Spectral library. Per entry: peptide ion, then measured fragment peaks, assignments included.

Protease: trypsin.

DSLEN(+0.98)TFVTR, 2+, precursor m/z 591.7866
102.057 <11> (E immonium)
103.130 <5>
110.071 <37>
112.084 <5>
120.081 <25> (F immonium)
129.100 <100>
132.087 <4>
136.075 <48>
141.078 <3>
143.098 <11>
147.110 <25>
159.088 <7>
167.099 <2>
171.100 <12>
175.107 <34>
180.078 <3>
183.141 <18>
185.095 <11>
187.108 <10>
198.088 <17>
201.118 <10>
201.162 <9>
203.075 <14>
211.135 <8>
213.118 <7>
215.130 <21>
223.154 <13>
226.122 <6>
231.136 <4>
232.140 <8>
240.135 <3>
251.143 <6>
253.167 <2>
254.142 <4>
256.155 <3>
259.136 <22> (y2-NH3)
262.148 <4>
266.116 <5>
270.138 <7>
272.158 <3>
274.119 <6>
275.112 <2>
276.163 <11> (y2)
285.119 <6>
298.151 <19>
300.118 <3>
310.143 <4>
316.153 <3> (b3)
327.216 <4>
333.179 <3>
337.187 <5>
353.203 <8>
359.195 <4>
365.186 <3>
371.232 <5>
375.235 <5> (y3)
377.204 <17>
404.194 <5>
422.210 <6>
447.192 <5>
459.266 <3>
478.249 <9>
497.198 <7>
517.309 <4>
522.306 <10> (y4)
540.293 <7>
552.315 <5>
568.288 <11>
594.249 <46>
612.261 <7>
623.356 <34> (y5)
630.321 <28>
687.376 <12>
705.354 <5>
721.362 <7> (y6-NH3)
738.378 <65> (y6)
758.421 <14>
800.427 <21>
811.510 <22>
849.408 <13> (y7-H2O)
867.421 <62> (y7)
887.462 <19>
922.539 <6>
930.565 <15>
940.555 <10>
980.508 <10> (y8)
983.505 <8>
986.526 <20>
1050.471 <7>
1053.634 <7>
1151.496 <10>
1165.595 <10>
Match confidence: 99%

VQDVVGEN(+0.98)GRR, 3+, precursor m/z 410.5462
101.070 <45> (Q immonium)
102.054 <19> (E immonium)
110.071 <80>
112.087 <8> (R-NH3 immonium)
117.102 <19>
120.082 <25>
127.086 <10>
129.092 <100>
130.075 <23>
138.062 <6>
141.084 <8>
145.082 <7>
147.113 <22>
155.086 <12>
159.088 <14>
166.061 <4>
173.121 <16>
175.119 <67> (y1)
187.108 <21>
189.085 <3>
201.113 <8>
204.134 <3>
211.109 <9> (b2-NH3)
215.108 <15>
217.081 <6>
218.656 <3>
228.135 <11> (b2)
231.131 <7>
235.119 <3>
244.135 <16>
252.131 <11>
258.142 <58>
264.639 <4>
271.142 <29>
272.173 <6>
275.126 <54>
279.145 <4>
285.205 <24>
286.696 <14>
287.158 <20>
314.155 <3>
322.153 <45>
343.162 <8> (b3)
352.190 <5>
361.186 <4>
371.252 <30>
388.202 <17>
388.241 <16> (y3)
435.239 <27> (y8-H2O++)
442.241 <16>
446.281 <5>
448.714 <5>
450.245 <5>
459.280 <19>
485.250 <10>
505.319 <8>
511.306 <29>
539.290 <5>
572.370 <33>
595.295 <8>
599.308 <19>
614.302 <6> (y5-H2O)
670.340 <13>
672.309 <21> (y6-NH3)
676.421 <16>
687.366 <5>
689.334 <28> (y6)
699.363 <11>
788.401 <24> (y7)
800.517 <7>
846.414 <6>
853.377 <7>
872.421 <10>
887.475 <42> (y8)
896.428 <8>
1002.496 <74> (y9)
1024.481 <11>
1097.568 <31>
1113.531 <51> (y10-NH3)
1130.558 <35> (y10)
1154.596 <14>
1210.569 <6>
1228.636 <14>
1249.628 <11>
1267.638 <90>
Match confidence: 90%